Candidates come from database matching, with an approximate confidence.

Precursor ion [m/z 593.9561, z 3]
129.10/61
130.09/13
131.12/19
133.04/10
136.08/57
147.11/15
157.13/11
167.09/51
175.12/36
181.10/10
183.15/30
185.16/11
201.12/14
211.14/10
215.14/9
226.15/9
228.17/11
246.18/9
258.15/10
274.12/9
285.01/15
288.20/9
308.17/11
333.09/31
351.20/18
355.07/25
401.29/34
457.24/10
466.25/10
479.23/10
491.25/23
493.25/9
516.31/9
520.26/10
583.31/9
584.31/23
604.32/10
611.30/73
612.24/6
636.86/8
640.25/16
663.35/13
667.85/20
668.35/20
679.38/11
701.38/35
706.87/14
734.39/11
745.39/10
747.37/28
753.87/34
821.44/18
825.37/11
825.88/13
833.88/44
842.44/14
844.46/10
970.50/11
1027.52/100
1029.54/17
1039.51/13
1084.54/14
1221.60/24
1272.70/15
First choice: IC[Carbamidomethyl]GDIH[Carbamidomethyl]GQYYDLLR, probability 0.75
Measured neutral mass: 1778.846 Da
Annotated peaks:
175.12 y1
288.20 y2
401.29 y3
516.31 y4
679.38 y5
842.44 y6
970.50 y7
1027.52 y8
1221.60 y9
611.30 y9++
667.85 y10++
753.87 y12++
833.88 y13++
274.12 b2
825.37 y13-NH3++
333.09 int(C[Carbamidomethyl]GD)
133.04 immonium C(cam)
136.08 immonium Y
668.35 y10++ 13C
825.88 y13-NH3++ 13C

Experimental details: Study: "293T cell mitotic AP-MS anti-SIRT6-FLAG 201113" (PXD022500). Organism: Homo sapiens. Proteolysis was carried out with trypsin. Tandem mass spectra were obtained on Q Exactive HF by means of HCD fragmentation.